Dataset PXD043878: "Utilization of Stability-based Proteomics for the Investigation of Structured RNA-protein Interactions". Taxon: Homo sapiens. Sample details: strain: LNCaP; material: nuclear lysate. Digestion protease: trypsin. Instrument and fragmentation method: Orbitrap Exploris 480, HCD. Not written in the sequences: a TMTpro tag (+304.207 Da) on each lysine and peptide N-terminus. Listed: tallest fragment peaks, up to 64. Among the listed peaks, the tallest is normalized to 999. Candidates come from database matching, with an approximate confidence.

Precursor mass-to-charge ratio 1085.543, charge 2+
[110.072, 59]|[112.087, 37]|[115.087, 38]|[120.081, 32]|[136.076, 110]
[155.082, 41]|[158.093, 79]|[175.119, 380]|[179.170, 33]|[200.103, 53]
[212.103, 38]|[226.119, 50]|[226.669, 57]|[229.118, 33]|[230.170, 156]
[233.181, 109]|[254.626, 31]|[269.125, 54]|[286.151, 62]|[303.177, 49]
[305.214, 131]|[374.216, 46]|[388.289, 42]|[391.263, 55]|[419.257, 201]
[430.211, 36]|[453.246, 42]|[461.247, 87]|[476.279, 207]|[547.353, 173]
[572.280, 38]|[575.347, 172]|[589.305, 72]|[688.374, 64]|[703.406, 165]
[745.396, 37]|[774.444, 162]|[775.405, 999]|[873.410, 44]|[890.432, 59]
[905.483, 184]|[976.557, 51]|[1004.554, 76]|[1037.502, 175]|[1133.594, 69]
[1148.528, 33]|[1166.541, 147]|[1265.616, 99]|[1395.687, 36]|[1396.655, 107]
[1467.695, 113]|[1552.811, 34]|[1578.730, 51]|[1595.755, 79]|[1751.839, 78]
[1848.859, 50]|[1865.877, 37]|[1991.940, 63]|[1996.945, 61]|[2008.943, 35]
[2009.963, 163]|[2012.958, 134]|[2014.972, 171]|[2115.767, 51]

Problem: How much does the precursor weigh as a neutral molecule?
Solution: From (m/z − 1.00728) × 2 we get 2169.071 Da.

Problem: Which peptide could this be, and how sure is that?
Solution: NGVQAMVEFDSVQSAQR
Assignment confidence: 0.99

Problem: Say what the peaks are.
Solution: 775.41 = y_7, 175.12 = y_1, 476.28 = b_2, 419.26 = b_1, 905.48 = b_6, 1037.50 = y_9, 547.35 = a_3, 575.35 = b_3, 703.41 = b_4, 774.44 = b_5, 1166.54 = y_10, 305.21 = intact tag, 1467.70 = y_13, 1396.66 = y_12, 1265.62 = y_11, 461.25 = y_4, 158.09 = y_1-NH3, 1595.76 = y_14, 1751.84 = y_16, 1004.55 = b_7, 589.31 = y_5, 1133.59 = b_8, 688.37 = y_6, 286.15 = y_2-NH3, 890.43 = y_8, 391.26 = a_1, 200.10 = int. QA, 976.56 = a_7, 1578.73 = y_14-NH3, 303.18 = y_2, 374.22 = y_3, 873.41 = y_8-NH3, 572.28 = y_5-NH3, 112.09 = R-NH3 immonium, 1395.69 = b_10, 430.21 = int. VQAM, 1148.53 = y_10-H2O, 229.12 = int. VE, 120.08 = F immonium